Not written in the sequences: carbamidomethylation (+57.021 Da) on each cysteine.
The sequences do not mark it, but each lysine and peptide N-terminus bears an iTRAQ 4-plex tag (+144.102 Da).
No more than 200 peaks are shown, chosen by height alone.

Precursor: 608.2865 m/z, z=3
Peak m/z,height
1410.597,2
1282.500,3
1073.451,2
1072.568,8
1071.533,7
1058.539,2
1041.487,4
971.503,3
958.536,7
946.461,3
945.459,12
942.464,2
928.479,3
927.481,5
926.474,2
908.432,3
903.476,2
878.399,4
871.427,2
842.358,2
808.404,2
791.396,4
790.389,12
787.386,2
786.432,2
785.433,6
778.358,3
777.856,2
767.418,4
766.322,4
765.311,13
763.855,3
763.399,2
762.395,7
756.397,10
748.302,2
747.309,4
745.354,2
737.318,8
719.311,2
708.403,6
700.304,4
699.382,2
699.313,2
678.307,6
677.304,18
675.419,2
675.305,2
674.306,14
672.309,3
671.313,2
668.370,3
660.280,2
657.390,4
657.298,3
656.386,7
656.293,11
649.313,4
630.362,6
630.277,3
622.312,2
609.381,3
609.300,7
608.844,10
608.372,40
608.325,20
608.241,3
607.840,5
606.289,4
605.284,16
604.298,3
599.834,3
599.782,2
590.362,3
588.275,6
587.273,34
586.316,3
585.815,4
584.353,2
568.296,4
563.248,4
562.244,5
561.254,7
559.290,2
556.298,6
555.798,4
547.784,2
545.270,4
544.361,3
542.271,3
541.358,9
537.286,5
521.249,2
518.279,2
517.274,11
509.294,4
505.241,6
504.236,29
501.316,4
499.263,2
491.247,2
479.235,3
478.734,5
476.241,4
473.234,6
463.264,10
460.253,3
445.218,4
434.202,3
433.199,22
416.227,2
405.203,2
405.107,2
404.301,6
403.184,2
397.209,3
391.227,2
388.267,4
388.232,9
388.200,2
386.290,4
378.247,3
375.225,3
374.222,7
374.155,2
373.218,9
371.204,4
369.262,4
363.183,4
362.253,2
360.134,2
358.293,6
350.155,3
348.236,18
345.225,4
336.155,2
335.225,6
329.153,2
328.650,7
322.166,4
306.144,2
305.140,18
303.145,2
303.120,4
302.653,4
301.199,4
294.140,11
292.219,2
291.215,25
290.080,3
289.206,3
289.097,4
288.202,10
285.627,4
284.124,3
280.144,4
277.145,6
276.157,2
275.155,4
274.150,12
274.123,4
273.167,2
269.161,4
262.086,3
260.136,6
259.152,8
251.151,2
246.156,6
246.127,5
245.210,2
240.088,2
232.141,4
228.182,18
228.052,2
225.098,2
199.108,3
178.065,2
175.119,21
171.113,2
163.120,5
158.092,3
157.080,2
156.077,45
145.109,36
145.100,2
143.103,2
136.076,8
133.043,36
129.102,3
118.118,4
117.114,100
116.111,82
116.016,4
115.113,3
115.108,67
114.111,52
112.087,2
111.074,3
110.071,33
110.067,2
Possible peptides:
- CQATCLCEDKIH [0.99]
Modifications: only the fixed ones
Elemental formula: C68[13C]6H123N21[15N]2O24S3
Theoretical neutral mass: 1821.8415 Da
Precursor mass error: -2.1 ppm
Matched intensity: 52%
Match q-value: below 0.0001
Taxon: Mus musculus
Precursor neutral mass: 1821.838 Da
Fragment annotation:
imm H: 110.071
imm H M+1: 111.074
reporter: 114.111
reporter: 115.108
reporter: 115.113
reporter: 116.111
reporter: 117.114
reporter M+1: 118.118
imm C(cam): 133.043
intact tag: 145.109
y1: 156.077
y1 M+1: 157.080
y2-H2O: 251.151
y2: 269.161
a1: 277.145
b1: 305.140
b1 M+1: 306.144
internal CED: 405.107
a2: 405.203
b2: 433.199
b2 M+1: 434.202
y6++: 473.234
a3: 476.241
internal EDK-H2O: 499.263
internal DKI: 501.316
b3: 504.236
b3 M+1: 505.241
internal EDK: 517.274
internal EDK M+1: 518.279
y3: 541.358
b4-H2O: 587.273
b4-H2O M+1: 588.275
b4: 605.284
b4 M+1: 606.289
internal EDKI: 630.362
y4: 656.386
y4 M+1: 657.390
internal CEDK: 677.304
internal CEDK M+1: 678.307
a5: 737.318
b5-H2O: 747.309
b5: 765.311
y5-H2O: 767.418
b10++: 777.856
b10++ M+1: 778.358
y5: 785.433
y5 M+1: 786.432
b6: 878.399
y6: 945.459
y6 M+1: 946.461
y7: 1058.539
b9: 1282.500

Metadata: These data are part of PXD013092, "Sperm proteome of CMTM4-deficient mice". Sampled organism(s): Mus musculus. Conditions of this sample: material: sperm; itraq mix: Cmtm4 knockout and wild type. Protease for the digest: trypsin. Instrument used: Q Exactive.